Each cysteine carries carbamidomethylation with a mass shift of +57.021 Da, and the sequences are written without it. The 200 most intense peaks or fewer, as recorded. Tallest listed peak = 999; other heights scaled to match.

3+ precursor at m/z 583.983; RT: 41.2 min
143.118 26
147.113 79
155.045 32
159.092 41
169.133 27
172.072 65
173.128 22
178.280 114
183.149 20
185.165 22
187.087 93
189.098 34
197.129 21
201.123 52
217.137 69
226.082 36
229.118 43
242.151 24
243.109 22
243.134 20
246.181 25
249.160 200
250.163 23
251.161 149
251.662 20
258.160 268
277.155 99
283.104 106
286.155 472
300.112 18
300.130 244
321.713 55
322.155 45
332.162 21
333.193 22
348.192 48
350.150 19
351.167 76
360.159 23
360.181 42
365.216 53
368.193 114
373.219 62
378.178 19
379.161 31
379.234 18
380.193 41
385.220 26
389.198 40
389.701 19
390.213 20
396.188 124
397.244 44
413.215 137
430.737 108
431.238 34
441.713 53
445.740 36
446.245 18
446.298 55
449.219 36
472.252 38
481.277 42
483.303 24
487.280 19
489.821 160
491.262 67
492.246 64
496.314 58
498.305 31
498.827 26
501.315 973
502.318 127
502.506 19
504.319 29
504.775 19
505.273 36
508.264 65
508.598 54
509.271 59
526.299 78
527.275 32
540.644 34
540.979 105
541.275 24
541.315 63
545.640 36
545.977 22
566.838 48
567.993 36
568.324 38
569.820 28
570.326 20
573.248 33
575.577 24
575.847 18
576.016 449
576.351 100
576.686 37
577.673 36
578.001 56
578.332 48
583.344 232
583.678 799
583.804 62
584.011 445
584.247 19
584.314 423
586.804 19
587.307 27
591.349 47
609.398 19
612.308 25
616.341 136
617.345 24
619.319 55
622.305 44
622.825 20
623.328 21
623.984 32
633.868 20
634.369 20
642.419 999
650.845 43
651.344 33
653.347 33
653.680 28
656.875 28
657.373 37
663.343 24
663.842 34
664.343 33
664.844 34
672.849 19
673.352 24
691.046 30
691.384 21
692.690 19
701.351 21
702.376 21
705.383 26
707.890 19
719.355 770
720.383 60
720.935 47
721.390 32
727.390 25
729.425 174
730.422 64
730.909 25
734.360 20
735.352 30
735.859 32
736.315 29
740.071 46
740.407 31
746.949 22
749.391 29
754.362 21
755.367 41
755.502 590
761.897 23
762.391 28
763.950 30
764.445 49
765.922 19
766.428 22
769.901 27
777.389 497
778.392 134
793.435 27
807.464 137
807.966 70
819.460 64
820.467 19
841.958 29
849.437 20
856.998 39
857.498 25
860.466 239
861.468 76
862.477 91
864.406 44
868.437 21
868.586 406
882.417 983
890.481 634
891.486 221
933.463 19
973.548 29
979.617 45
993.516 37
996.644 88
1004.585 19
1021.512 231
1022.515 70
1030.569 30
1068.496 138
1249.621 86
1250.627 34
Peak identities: y1 +K at 147.11; y4 +PRT at 501.32; y4(2+) at 251.16; y5 +D at 616.34; y6 +I at 729.43; y6(2+) at 365.22; y7 +M at 860.47; y7(2+) at 430.74; y8 +L at 973.55; y8(2+) at 487.28; y9 +G at 1030.57; y14(3+) at 545.64; b4 at 472.25; b5 +F at 619.32; b7 +TG at 777.39; b7(2+) at 389.20; b8 +L at 890.48; b8(2+) at 445.74; b9 +M at 1021.51; b11 +ID at 1249.62; y4-H2O at 483.30; b7-H2O(2+) at 380.19; a7 at 749.39; a8 at 862.48; a9 at 993.52; int SIF at 348.19; int MID at 360.16; y4(2+)+i at 251.66; b7(2+)+i at 389.70; y7(2+)+i at 431.24; b8(2+)+i at 446.25; y4+i at 502.32; y14(3+)+i at 545.98; y5+i at 617.35; y6+i at 730.42; b7+i at 778.39; y7+i at 861.47; b8+i at 891.49; b9+i at 1022.52; b11+i at 1250.63
Leading candidate: DRSIFTGLMIDPRTK (confident, 99%)
PTMs: none
Molecular formula: C76H128N22O23S
Theoretical neutral mass: 1748.9243 Da
Matched intensity: 27%
Bond coverage: 10 of 14
Neutral mass: 1748.927 Da
Likely also present: VWYPMTGWK/2 at m/z 584.29, with b2 at 286.16; y2 at 333.19; y3 at 390.21; b3 at 449.22; y4 at 491.26; y5 at 622.31; y6 at 719.36; y7 at 882.42; y8 at 1068.50

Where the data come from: The study's record names Homo sapiens and Mus musculus. Experimental condition: genotype: JMJD5 wild type. enzyme=trypsin. The spectra come from Orbitrap Fusion Lumos, and fragmentation was by HCD.